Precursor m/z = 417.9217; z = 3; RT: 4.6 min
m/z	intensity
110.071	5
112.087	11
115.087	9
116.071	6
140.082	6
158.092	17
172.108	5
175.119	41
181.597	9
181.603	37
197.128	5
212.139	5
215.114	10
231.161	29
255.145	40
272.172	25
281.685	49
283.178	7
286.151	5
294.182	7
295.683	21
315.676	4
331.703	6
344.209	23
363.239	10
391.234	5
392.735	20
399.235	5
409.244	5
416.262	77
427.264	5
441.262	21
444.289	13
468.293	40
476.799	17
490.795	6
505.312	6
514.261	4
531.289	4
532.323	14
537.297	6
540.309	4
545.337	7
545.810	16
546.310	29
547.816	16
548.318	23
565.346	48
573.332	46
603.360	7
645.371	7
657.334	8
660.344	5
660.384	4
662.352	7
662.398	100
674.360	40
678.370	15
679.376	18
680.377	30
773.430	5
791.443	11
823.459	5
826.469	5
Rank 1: (tmtpro)-REPPPVPR
Posterior probability: 0.99
Elemental formula: C50[13C]7H95N15[15N]2O14
Monoisotopic mass: 1250.7420 Da
Error: +1.0 ppm
Backbone bonds with an ion: 7 of 7
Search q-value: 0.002
Source protein: Cytoplasmic tRNA 2-thiolation protein 2 (Ctu2, Q3U308)
Peak assignments:
immonium R-NH3	112.087
y1-NH3	158.092
y1	175.119
int PV	197.128
b1++	231.161
y2-NH3	255.145
y2	272.172
y5++	283.178
int PPV	294.182
b2++	295.683
y6++	331.703
b3++	344.209
int PPPV	391.234
b4++	392.735
b5++	441.262
y4	468.293
b6++	490.795
y5-NH3	548.318
y5	565.346
b2-NH3	573.332
y6-NH3	645.371
y6	662.398
y7-H2O	773.430
y7	791.443

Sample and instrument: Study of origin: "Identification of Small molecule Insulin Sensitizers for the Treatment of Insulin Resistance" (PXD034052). Origin (species): Mus musculus. The protein sample was treated with trypsin for digestion. Peptides were fragmented with HCD and the spectra were recorded on Orbitrap Eclipse.